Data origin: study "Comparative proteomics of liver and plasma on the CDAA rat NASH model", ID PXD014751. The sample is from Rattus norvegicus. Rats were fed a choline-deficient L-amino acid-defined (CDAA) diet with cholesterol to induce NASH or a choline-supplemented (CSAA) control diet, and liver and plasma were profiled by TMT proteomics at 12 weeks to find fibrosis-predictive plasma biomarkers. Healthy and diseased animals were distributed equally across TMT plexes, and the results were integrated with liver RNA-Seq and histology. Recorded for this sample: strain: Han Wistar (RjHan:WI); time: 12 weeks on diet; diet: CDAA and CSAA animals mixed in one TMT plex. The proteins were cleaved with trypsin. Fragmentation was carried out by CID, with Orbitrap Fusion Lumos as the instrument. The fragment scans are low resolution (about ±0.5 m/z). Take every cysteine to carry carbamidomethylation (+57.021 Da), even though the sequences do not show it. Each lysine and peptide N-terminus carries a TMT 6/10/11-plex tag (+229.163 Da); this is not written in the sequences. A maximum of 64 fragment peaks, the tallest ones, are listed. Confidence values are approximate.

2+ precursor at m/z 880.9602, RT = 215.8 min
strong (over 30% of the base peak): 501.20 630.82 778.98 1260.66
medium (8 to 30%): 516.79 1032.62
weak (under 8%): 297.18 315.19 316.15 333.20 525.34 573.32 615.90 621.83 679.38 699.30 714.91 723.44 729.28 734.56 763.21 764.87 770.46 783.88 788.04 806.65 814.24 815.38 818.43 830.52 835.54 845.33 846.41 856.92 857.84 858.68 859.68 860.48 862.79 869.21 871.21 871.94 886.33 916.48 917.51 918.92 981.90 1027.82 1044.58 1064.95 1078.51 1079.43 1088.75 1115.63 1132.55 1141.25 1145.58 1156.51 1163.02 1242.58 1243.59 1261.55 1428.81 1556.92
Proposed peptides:
* RALEAFDLDPAQW, probability 99%
PTMs: only the fixed ones
Intensity explained: 73%
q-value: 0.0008
Protein match: Serine hydroxymethyltransferase (Shmt2, A6HQW0)
Protein positions: 122-134
Measured neutral mass: 1759.906 Da
Cleavage: one end was not made by the enzyme
Stretches of unproven order: R1-E4, P10-A11
Ions assigned:
m/z 333.20: y2
m/z 501.20: y4
m/z 729.28: y6
m/z 699.30: b4
m/z 770.46: b5
m/z 917.51: b6
m/z 1032.62: b7
m/z 516.79: b7 2+
m/z 1145.58: b8
m/z 1260.66: b9
m/z 630.82: b9 2+
m/z 1428.81: b11
m/z 778.98: b12 2+
m/z 315.19: y2-H2O
m/z 1044.58: y9-H2O
m/z 1242.58: b9-H2O
m/z 1243.59: b9-NH3
m/z 871.94: parent-H2O 2+
m/z 1261.55: b9 13C